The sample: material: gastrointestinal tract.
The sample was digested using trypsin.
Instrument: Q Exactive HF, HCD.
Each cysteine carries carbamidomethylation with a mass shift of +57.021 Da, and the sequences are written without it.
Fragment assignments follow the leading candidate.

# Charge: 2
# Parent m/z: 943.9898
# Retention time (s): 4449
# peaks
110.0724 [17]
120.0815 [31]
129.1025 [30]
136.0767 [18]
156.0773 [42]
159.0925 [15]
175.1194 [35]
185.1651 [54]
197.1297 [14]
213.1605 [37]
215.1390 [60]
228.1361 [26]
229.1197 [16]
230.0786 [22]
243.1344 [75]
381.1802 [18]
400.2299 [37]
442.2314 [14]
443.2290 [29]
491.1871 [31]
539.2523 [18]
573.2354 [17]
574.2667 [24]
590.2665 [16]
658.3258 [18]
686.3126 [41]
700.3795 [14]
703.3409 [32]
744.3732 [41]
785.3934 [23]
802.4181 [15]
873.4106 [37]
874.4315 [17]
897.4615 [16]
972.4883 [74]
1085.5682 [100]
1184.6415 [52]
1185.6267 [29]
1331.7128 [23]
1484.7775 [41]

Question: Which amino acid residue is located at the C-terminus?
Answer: Histidine, H.

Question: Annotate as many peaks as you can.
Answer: y10 (1085.5682), y9 (972.4883), a2 (185.1651), y11 (1184.6415), y1 (156.0773), y7 (744.3732), b6-NH3 (686.3126), b2 (213.1605), y8 (873.4106), b6 (703.3409), immonium F (120.0815), int NDNF (491.1871), y4 (443.2290), int IN (228.1361), y5 (574.2667), y12 (1331.7128), b7-NH3 (785.3934), int ND (230.0786), b5-NH3 (539.2523), immonium H (110.0724), int VE (229.1197), b7 (802.4181), b4 (442.2314)

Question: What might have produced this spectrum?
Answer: VINDNFVIVEGLMSTVH - high, 99%

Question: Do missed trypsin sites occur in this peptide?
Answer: No site was missed.

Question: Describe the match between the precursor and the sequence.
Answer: Theoretical m/z = 943.9877, thus error = +2.3 ppm.

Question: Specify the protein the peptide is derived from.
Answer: Glyceraldehyde-3-phosphate dehydrogenase (gapdh, Q5XJ10), residues 161 to 177.